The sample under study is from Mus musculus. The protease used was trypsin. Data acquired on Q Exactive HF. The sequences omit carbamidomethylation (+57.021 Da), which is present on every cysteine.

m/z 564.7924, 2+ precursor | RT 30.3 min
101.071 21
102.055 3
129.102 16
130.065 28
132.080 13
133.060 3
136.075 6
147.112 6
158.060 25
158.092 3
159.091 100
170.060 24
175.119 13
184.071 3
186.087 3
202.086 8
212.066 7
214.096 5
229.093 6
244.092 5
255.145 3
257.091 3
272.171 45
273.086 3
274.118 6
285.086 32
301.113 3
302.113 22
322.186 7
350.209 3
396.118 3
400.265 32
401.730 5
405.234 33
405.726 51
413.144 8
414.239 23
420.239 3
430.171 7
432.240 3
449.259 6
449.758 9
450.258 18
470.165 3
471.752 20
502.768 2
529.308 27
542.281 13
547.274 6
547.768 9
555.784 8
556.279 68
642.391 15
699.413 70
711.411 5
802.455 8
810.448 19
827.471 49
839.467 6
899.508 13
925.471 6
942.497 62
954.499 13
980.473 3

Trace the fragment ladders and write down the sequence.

Precursor m/z = 564.7924, charge = 2+, neutral mass = 1127.570 Da.

y series | from C-terminus | start H2O + H+ (19.018):
y1 175.119: +156.101 = R
y2 272.171: +97.052 = P
y3 400.265: +128.094 = K
y4 529.308: +129.043 = E
y5 642.391: +113.083 = L/I
y6 699.413: +57.022 = G
y7 827.471: +128.058 = Q
y8 942.497: +115.026 = D
Final y -> MH+: 186.08 = W

b ladder as read from the N-terminus, with a proton (1.007) as the base:
b2 302.113: +301.106 = maybe D + W; order not shown
b3 430.171: +128.058 = Q

The peptide that matches is WDQGLEKPR, with a calculated mass of 1127.572 Da. The steps do not tell L from I, so the letters chosen there are not shown by the ladders.

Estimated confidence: 99%
Peaks accounted for:
* 159.091 = immonium W
* 699.413 = y6
* 556.279 = prec-NH3++
* 942.497 = y8
* 405.726 = y7-NH3++
* 827.471 = y7
* 272.171 = y2
* 405.234 = y7-H2O++
* 400.265 = y3
* 529.308 = y4
* 414.239 = y7++
* 302.113 = b2
* 101.071 = immonium Q
* 471.752 = y8++
* 810.448 = y7-NH3
* 642.391 = y5
* 175.119 = y1
* 555.784 = prec-H2O++
* 413.144 = b3-NH3
* 430.171 = b3
* 274.118 = a2
* 925.471 = y8-NH3
* 244.092 = internal DQ
* 301.113 = internal DQG
* 158.092 = y1-NH3
* 470.165 = b4-NH3
* 102.055 = immonium E
* 350.209 = y6++
* 255.145 = y2-NH3
* 186.087 = internal QG